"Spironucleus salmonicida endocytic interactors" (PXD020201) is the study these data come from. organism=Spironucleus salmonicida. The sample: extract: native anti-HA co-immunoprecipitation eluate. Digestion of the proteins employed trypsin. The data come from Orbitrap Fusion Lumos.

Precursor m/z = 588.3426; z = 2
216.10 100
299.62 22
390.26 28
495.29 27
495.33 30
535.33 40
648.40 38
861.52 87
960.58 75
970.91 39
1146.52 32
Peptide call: SQVNVIFIQK (0.90)
Modifications: none | Formula: C54H90N14O15 | Monoisotopic mass: 1174.6710 Da | Mass error: -0.3 ppm | Explained intensity: 66% | Species: Spironucleus salmonicida | Order not shown by the fragments: S1-Q2, N4-V5, F7-K10
Interpreted peaks: 535.33 -> y4 | 648.40 -> y5 | 861.52 -> y7 | 960.58 -> y8 | 216.10 -> b2